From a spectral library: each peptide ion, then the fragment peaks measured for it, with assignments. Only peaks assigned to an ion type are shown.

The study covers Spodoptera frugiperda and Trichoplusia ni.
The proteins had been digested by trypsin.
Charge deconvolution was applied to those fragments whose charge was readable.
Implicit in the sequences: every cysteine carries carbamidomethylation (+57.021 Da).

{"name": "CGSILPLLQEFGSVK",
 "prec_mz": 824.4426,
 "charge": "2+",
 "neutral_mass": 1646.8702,
 "mzs": [120.081, 129.102, 130.087, 133.043, 147.113, 218.059, 287.081, 305.091, 324.228, 390.180, 400.164, 418.177, 513.251, 537.298, 666.347, 907.484, 965.515, 1117.623, 1230.704],
 "intensities": [0.42, 0.15, 0.08, 0.07, 0.17, 0.15, 0.29, 0.37, 0.06, 0.08, 0.31, 0.14, 0.06, 0.07, 0.07, 0.08, 0.14, 1.00, 0.20],
 "assignment": ["immonium F", "y1-H2O", "y1-NH3", "a1", "y1", "b2", "b3-H2O", "b3", "internal-ILP", "a4", "b4-H2O", "b4", "b5-H2O", "y5", "y6", "y8", "b9-NH3", "y10", "y11"]}
Estimated confidence: 0.99

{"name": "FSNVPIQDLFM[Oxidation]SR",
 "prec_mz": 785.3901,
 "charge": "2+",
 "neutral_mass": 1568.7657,
 "mzs": [120.081, 175.119, 207.113, 217.098, 235.108, 262.151, 301.151, 321.155, 331.139, 339.204, 349.151, 357.176, 376.187, 420.224, 448.218, 454.229, 492.257, 556.254, 567.315, 605.341, 669.339, 720.369, 848.424, 895.398, 912.422, 961.510, 1025.509, 1058.563, 1104.544, 1122.560, 1157.631],
 "intensities": [0.41, 0.08, 0.05, 0.04, 0.13, 0.03, 0.04, 0.03, 0.17, 0.06, 0.32, 0.02, 0.09, 0.15, 0.06, 0.04, 0.02, 0.03, 0.02, 0.11, 0.08, 0.05, 0.09, 0.02, 0.11, 0.05, 0.04, 1.00, 0.03, 0.50, 0.02],
 "assignment": ["immonium F", "y1", "a2", "b2-H2O", "b2", "y2", "internal-SNV", "a3", "b3-H2O", "internal-PIQ", "b3", "internal-IQD", "internal-DLF", "a4", "b4", "internal-PIQD", "y4-CH4SO", "y4", "internal-PIQDL", "y5-CH4SO", "y5", "y6-CH4SO", "y7-CH4SO", "y7-NH3", "y7", "y8-CH4SO", "y8", "y9-CH4SO", "y9-H2O", "y9", "y10-CH4SO"]}
Estimated confidence: 0.99

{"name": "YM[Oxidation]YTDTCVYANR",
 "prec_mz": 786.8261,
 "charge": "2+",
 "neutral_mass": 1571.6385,
 "mzs": [136.076, 158.093, 175.119, 217.081, 237.123, 247.108, 265.119, 272.135, 283.111, 289.162, 311.106, 343.173, 360.199, 361.154, 394.142, 410.171, 412.152, 474.169, 506.238, 523.264, 622.332, 782.361, 866.386, 883.409, 980.422, 998.436, 1081.471, 1099.484, 1244.532, 1262.547, 1345.591],
 "intensities": [0.82, 0.03, 0.22, 0.02, 0.03, 0.32, 0.05, 0.07, 0.11, 0.08, 0.53, 0.03, 0.17, 0.02, 0.02, 0.08, 0.03, 0.05, 0.04, 0.26, 0.11, 0.21, 0.03, 0.59, 0.02, 0.38, 0.08, 0.53, 0.15, 1.00, 0.05],
 "assignment": ["immonium Y", "y1-NH3", "y1", "internal-TD", "internal-YT-CO", "b2-CH4SO", "internal-YT", "y2-NH3", "a2", "y2", "b2", "y3-NH3", "y3", "internal-TCV", "internal-M[Oxidation]YT-H2O", "b3-CH4SO", "internal-M[Oxidation]YT", "b3", "y4-NH3", "y4", "y5", "y6", "y7-NH3", "y7", "y8-H2O", "y8", "y9-H2O", "y9", "y10-H2O", "y10", "y11-CH4SO"]}
Estimated confidence: 0.99

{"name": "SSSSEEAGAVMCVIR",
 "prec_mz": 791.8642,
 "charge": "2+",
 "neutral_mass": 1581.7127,
 "mzs": [129.066, 147.077, 157.061, 175.072, 175.119, 189.087, 199.072, 217.082, 228.134, 241.082, 244.093, 259.092, 271.175, 286.103, 288.203, 304.113, 328.114, 331.125, 346.126, 387.271, 391.147, 433.157, 460.164, 547.305, 678.343, 748.348, 777.411, 848.449, 905.470, 976.507, 1087.536, 1105.550, 1234.590, 1321.623],
 "intensities": [0.08, 0.11, 0.15, 0.18, 0.28, 0.05, 0.13, 0.15, 0.18, 0.06, 0.16, 0.10, 0.06, 0.15, 0.10, 0.04, 0.08, 0.10, 0.10, 0.05, 0.07, 0.04, 0.04, 0.16, 0.31, 0.04, 0.35, 0.21, 1.00, 0.73, 0.06, 0.49, 0.17, 0.10],
 "assignment": ["internal-AG", "a2", "b2-H2O", "b2", "y1", "internal-SE-CO", "internal-SE-H2O", "internal-SE", "internal-GAV", "internal-EE-H2O", "b3-H2O", "internal-EE", "y2-NH3", "internal-SSE-H2O", "y2", "internal-SSE", "internal-SEE-H2O", "b4-H2O", "internal-SEE", "y3", "internal-VMC", "internal-SSEE", "b5-H2O", "y4", "y5", "y14(2+)", "y6", "y7", "y8", "y9", "y10-H2O", "y10", "y11", "y12"]}
Estimated confidence: 0.99

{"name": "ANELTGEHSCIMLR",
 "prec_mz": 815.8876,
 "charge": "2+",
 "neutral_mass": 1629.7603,
 "mzs": [110.072, 158.092, 169.061, 175.119, 186.087, 197.128, 215.139, 216.099, 244.093, 287.135, 288.202, 298.103, 315.130, 357.174, 411.188, 419.243, 428.214, 532.327, 692.357, 779.389, 898.439, 916.451, 1045.496, 1102.513, 1185.557, 1203.560, 1316.646, 1427.669],
 "intensities": [0.15, 0.08, 0.14, 0.38, 0.58, 0.05, 0.10, 0.04, 0.12, 0.06, 0.07, 0.21, 0.64, 0.04, 0.05, 0.13, 0.04, 0.05, 0.15, 0.41, 0.05, 0.66, 0.13, 0.77, 0.05, 1.00, 0.20, 0.07],
 "assignment": ["immonium H", "a2", "b2-NH3", "y1", "b2", "internal-LT-H2O", "internal-LT", "internal-NE-CO", "internal-NE", "a3", "y2", "b3-NH3", "b3", "internal-NEL", "b4-NH3", "y3", "b4", "y4", "y5", "y6", "y7-H2O", "y7", "y8", "y9", "y10-H2O", "y10", "y11", "y12-H2O"]}
Estimated confidence: 0.99